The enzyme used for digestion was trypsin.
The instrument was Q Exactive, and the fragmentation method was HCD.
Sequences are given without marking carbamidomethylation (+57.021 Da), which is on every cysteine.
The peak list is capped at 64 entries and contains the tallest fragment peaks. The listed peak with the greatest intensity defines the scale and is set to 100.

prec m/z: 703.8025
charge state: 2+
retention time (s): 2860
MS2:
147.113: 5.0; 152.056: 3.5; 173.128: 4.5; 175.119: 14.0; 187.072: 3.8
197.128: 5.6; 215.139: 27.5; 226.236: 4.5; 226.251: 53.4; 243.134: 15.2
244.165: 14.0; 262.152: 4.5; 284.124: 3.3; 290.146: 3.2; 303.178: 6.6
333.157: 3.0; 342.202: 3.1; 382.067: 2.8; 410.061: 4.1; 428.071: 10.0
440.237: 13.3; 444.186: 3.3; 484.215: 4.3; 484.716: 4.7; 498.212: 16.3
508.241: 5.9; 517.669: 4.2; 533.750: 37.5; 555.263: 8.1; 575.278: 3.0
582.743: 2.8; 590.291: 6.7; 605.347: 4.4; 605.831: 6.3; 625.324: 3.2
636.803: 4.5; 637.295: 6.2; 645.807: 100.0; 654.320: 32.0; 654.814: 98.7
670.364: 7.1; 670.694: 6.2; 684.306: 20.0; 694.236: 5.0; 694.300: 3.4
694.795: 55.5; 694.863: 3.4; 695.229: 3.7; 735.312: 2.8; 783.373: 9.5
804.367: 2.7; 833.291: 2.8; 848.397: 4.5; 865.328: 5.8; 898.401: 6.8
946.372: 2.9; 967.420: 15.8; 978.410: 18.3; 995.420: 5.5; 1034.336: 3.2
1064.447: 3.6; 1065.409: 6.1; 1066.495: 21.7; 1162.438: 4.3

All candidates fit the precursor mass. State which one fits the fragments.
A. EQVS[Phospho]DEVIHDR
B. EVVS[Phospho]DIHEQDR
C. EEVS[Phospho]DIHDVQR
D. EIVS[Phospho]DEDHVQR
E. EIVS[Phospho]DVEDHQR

Candidate E, EIVS[Phospho]DVEDHQR. Totals of matched b and y ions: 2 for A, 3 for B, 3 for C, 9 for D and 11 for E.

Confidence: very strong
Labelled peaks: 175.119 -> y1, 215.139 -> a2, 243.134 -> b2, 303.178 -> y2, 342.202 -> b3, 440.237 -> y3, 484.215 -> y8-98^2, 484.716 -> y8-98^2 iso1, 533.750 -> y9-98^2, 555.263 -> y4, 582.743 -> y9^2, 590.291 -> y10-98^2, 625.324 -> b6-98, 654.814 -> parent-98^2, 684.306 -> y5, 694.795 -> parent-18^2, 783.373 -> y6, 898.401 -> y7, 967.420 -> y8-98, 1065.409 -> y8, 1066.495 -> y9-98